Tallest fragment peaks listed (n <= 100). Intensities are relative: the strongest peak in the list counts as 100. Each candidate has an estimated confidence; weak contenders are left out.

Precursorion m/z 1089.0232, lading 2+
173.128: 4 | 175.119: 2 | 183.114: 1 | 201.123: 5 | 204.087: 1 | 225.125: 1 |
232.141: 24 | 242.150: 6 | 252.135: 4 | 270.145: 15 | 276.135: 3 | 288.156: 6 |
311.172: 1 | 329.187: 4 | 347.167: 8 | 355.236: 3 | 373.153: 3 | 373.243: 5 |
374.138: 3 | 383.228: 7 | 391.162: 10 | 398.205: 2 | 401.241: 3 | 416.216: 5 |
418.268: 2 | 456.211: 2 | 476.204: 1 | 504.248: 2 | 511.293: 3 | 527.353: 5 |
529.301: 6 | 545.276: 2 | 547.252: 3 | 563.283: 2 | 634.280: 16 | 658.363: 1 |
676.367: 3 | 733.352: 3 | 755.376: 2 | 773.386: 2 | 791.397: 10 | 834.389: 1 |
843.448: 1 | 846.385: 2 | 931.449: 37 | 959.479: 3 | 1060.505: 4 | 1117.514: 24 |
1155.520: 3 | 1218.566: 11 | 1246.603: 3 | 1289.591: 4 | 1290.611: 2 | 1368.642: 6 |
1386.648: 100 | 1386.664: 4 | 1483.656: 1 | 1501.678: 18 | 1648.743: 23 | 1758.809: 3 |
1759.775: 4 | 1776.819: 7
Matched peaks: y1 175.119, y2 232.141, y3 347.167, y4 476.204, y5 547.252, y6 634.280, y7 733.352, y8 834.389, y9 931.449, y10 1060.505, y11 1117.514, y12 1218.566, y13 1289.591, y14 1386.648, y15 1501.678, y16 1648.743, y17 1776.819, b2 201.123, b3 288.156, b4 401.241, b5 529.301, b6 676.367, b7 791.397, b9 959.479, b12 1246.603, y14-H2O 1368.642, y15-H2O 1483.656, y17-H2O 1758.809, y17-NH3 1759.775, b2-H2O 183.114, b3-H2O 270.145, b4-H2O 383.228, b5-H2O 511.293, b6-H2O 658.363, b7-H2O 773.386, a2 173.128, a4 373.243, int(IQ) 242.150, int(QF) 276.135, int(QFD) 391.162, int(SSIQ) 416.216, int(PATGE) 456.211, int(IQFD) 504.248
What it could be:
* LSSIQFDPATGEPTVSAEN(+0.98)GR [firm, 99%]
Monoisotopic mass: 2176.0284 Da | Error: +1.6 ppm | Intensity explained: 89% | Taxon: Sordaria macrospora | Residues the ladder does not order: L1-S2

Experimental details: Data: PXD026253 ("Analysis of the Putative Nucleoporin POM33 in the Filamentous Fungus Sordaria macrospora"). The sample material stems from Sordaria macrospora. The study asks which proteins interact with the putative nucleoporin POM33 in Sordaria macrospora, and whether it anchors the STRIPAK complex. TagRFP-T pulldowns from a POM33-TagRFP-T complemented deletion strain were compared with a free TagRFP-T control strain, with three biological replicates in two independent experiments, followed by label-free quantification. Proteolysis was carried out with trypsin. Instrument for these spectra: Q Exactive HF. Where isotope peaks gave a fragment's charge, it was converted to its singly charged m/z.